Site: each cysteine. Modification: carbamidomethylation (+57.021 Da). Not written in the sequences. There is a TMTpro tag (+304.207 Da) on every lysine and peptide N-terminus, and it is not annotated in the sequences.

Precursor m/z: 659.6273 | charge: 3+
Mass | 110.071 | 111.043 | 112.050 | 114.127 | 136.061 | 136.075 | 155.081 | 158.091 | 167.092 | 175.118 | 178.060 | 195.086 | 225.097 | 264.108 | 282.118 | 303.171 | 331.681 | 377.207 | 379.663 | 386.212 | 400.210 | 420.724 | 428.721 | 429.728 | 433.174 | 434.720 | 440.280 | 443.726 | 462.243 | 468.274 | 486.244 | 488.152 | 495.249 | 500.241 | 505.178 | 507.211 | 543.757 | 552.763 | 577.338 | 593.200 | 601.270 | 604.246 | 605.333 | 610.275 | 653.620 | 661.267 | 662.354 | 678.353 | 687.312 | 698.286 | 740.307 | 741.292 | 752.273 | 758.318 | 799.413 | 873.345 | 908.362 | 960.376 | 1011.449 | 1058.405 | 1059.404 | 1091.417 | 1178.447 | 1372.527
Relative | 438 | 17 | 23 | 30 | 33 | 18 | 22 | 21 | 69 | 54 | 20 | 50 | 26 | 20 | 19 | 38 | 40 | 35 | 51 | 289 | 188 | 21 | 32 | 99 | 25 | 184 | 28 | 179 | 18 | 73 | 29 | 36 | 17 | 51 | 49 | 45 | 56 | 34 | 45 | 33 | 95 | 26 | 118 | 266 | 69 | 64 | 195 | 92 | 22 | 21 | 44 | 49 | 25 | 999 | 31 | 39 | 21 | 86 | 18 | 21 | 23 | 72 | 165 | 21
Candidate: YHGHSMSDPGVSY(ph)R, confident
Mods: phosphorylation on Y13; Calculated mass: 1975.8573 Da; Precursor mass error: +1.4 ppm; Share of listed intensity explained: 81%; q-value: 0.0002; Observed mass: 1975.860 Da
What each peak is:
175.118: y1
505.178: y3
604.246: y4
661.267: y5
758.318: y6
379.663: y6++
873.345: y7
960.376: y8
1091.417: y9
1178.447: y10
1372.527: y12
468.274: b1
605.333: b2
303.171: b2++
662.354: b3
331.681: b3++
799.413: b4
400.210: b4++
443.726: b5++
552.763: b7++
610.275: b8++
687.312: b10++
158.091: y1-NH3
488.152: y3-NH3
740.307: y6-H2O
741.292: y6-NH3
434.720: b5-H2O++
500.241: b6-H2O++
543.757: b7-H2O++
601.270: b8-H2O++
440.280: a1
577.338: a2
653.620: parent-H2O+++
155.081: int. PG
167.092: int. HG-CO
195.086: int. HG
225.097: int. HS
264.108: int. GHS-H2O
282.118: int. GHS
110.071: immonium H
136.075: immonium Y

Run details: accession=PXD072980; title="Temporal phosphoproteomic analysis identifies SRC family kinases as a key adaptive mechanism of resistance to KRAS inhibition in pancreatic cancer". Taxonomy: Homo sapiens. Conditions of this sample: material: pancreatic cancer cells. Digestion enzyme: trypsin. Spectra from Orbitrap Exploris 480, fragmentation method HCD.